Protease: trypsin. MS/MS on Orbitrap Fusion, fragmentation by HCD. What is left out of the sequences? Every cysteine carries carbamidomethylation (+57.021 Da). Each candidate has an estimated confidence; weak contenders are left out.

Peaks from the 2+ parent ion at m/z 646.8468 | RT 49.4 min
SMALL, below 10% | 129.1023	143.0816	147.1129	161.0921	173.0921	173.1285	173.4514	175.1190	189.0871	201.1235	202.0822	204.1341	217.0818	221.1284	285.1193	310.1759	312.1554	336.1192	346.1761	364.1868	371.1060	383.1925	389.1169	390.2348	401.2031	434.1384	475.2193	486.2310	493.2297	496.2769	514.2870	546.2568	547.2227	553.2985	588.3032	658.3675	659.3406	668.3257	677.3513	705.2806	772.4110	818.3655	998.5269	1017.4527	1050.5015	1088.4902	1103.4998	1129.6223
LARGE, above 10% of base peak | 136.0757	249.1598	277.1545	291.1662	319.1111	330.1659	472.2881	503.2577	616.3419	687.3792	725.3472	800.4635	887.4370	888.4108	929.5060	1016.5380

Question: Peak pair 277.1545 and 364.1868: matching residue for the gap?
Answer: For a gap of 87.0323, the match is serine (S), with residue mass 87.0320.

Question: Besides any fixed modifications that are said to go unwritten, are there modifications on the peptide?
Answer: None.

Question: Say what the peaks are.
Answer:
1016.5380  y10
503.2577  y5
687.3792  y7
249.1598  a2
136.0757  immonium Y
616.3419  y6
800.4635  y8
277.1545  b2
929.5060  y9
330.1659  internal-LSE
217.0818  internal-SE
475.2193  b4-H2O
364.1868  b3
486.2310  y5-NH3
401.2031  internal-SELA
175.1190  y1
493.2297  b4
312.1554  internal-LSE-H2O
346.1761  b3-H2O
189.0871  internal-SE-CO
201.1235  internal-LS
173.1285  internal-LS-CO
677.3513  b6
659.3406  b6-H2O
1129.6223  y11
998.5269  y10-H2O
588.3032  b5-H2O

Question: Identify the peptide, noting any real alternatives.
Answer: YLSELALPSGSR - 0.99

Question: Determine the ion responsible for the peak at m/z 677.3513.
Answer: That peak, m/z 677.3513, is b6: the first 6 residues (YLSELA), charge 1+.

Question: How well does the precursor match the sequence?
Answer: The theoretical m/z is 646.8459, which gives an error of +1.4 ppm.

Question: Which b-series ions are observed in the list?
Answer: b2, b3, b4 and b6.